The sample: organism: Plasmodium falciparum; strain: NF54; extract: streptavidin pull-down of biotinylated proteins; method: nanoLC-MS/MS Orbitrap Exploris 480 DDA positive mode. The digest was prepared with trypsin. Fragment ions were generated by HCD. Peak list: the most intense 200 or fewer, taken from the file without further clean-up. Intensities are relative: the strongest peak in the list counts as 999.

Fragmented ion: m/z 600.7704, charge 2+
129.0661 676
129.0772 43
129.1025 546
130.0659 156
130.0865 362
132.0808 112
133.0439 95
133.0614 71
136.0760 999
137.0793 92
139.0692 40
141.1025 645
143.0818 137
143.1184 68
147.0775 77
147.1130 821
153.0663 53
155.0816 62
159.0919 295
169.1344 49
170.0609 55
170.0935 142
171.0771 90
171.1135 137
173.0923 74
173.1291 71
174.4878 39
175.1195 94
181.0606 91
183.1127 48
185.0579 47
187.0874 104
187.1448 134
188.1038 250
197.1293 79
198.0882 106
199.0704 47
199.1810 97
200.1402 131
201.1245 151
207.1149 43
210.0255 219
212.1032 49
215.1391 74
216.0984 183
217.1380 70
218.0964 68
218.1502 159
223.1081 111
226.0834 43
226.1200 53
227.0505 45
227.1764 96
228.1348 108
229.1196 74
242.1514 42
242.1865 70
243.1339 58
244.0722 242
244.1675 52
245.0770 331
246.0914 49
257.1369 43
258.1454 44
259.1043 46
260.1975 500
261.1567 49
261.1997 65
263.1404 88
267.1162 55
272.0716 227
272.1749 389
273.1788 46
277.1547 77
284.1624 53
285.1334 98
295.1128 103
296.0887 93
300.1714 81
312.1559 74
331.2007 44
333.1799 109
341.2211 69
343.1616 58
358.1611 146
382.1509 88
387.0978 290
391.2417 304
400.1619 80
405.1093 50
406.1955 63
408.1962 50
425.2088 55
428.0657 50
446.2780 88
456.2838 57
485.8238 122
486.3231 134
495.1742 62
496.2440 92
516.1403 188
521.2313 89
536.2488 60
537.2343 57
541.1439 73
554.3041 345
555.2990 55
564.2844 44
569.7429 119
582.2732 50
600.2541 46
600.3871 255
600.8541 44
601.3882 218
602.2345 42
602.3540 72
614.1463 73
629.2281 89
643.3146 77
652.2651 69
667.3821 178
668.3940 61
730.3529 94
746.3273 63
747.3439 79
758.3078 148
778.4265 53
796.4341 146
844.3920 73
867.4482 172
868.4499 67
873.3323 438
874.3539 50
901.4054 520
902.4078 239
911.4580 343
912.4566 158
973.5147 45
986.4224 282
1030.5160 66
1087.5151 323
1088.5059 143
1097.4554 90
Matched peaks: 147.1130 -> y1 +K, 260.1975 -> y2 +L, 391.2417 -> y3 +M, 554.3041 -> y4 +Y, 667.3821 -> y5 +L, 796.4341 -> y6 +E, 911.4580 -> y7 +D, 536.2488 -> y8(2+) +C(+57.02), 405.1093 -> b3 +EC(+57.02)D, 129.1025 -> y1-H2O, 130.0865 -> y1-NH3, 242.1865 -> y2-H2O, 778.4265 -> y6-H2O, 272.0716 -> b2-H2O, 387.0978 -> b3-H2O, 516.1403 -> b4-H2O, 629.2281 -> b5-H2O, 358.1611 -> internal DEL, 408.1962 -> internal LYM, 133.0439 -> C(cam) immonium, 136.0760 -> Y immonium, 137.0793 -> Y immonium 13C, 261.1997 -> y2 13C, 912.4566 -> y7 13C
Possible peptides:
1) EC(+57.02)DELYMLK	high
Modifications: carbamidomethylation on C2 | Bonds covered: 8 of 8 | Measured neutral mass: 1199.526 Da | Order not fixed by the main ion series: none
Apparently also in the isolation window: LWGNSFYDAK (2+), giving 218.1502 -> y2, 300.1714 -> b2, 333.1799 -> y3, 496.2440 -> y4, 643.3146 -> y5, 844.3920 -> y7, 901.4054 -> y8